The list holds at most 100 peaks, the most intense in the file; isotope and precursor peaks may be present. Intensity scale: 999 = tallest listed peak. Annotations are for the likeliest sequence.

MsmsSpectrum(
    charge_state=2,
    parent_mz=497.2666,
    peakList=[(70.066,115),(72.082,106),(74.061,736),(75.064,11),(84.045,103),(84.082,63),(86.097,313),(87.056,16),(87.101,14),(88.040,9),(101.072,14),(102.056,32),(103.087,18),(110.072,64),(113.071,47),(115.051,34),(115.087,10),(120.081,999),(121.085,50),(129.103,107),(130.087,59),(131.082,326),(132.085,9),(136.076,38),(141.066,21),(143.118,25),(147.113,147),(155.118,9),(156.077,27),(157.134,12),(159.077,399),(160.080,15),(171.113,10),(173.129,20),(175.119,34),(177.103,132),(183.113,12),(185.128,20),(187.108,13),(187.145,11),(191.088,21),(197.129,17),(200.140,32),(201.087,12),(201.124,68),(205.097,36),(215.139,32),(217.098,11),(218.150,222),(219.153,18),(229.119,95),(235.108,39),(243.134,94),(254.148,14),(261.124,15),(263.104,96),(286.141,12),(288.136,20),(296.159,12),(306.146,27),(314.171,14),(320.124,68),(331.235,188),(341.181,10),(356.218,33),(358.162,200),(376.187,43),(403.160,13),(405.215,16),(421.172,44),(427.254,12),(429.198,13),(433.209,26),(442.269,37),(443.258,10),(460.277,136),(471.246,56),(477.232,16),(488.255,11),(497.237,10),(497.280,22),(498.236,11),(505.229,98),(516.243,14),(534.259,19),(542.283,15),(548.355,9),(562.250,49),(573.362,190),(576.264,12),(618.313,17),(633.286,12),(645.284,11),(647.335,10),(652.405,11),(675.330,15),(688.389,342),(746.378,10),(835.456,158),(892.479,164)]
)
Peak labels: 147.113 y1, 218.150 y2, 331.235 y3, 460.277 y4, 573.362 y5, 688.389 y6, 835.456 y7, 892.479 y8, 159.077 b2, 306.146 b3, 421.172 b4, 534.259 b5, 129.103 y1-H2O, 130.087 y1-NH3, 200.140 y2-H2O, 201.124 y2-NH3, 442.269 y4-H2O, 141.066 b2-H2O, 288.136 b3-H2O, 403.160 b4-H2O, 516.243 b5-H2O, 645.284 b6-H2O, 74.061 a1, 131.082 a2, 157.134 IA-CO internal, 177.103 GF-CO internal, 185.128 IA internal, 205.097 GF internal, 215.139 IE-CO internal, 229.119 DI internal, 235.108 FD-CO internal, 243.134 IE internal, 263.104 FD internal, 296.159 EIA-H2O internal, 314.171 EIA internal, 320.124 GFD internal, 356.218 IEI internal, 358.162 DIE internal, 376.187 FDI internal, 427.254 IEIA internal, 433.209 GFDI internal, 471.246 DIEI internal, 505.229 FDIE internal, 84.045 E-H2O immonium, 84.082 K-NH3 immonium, 86.097 L/I immonium, 88.040 D immonium, 102.056 E immonium, 120.081 F immonium, 75.064 a1 M+1, 87.101 L/I immonium M+1, 121.085 F immonium M+1, 132.085 a2 M+1, 160.080 b2 M+1, 219.153 y2 M+1
Putative peptide: TGFDIEIAK
Match probability: 99%
Chemical formula: C45H72N10O15 | Backbone bonds with an ion: 8 of 8 | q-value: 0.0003 | Protein's organism: Streptomyces rimosus

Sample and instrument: Material from Streptomyces rimosus subsp. rimosus was analysed. The digestion used trypsin. Acquisition was done on Q Exactive HF. The peak lists were processed by MaxQuant, which moves fragments of known charge to their 1+ m/z.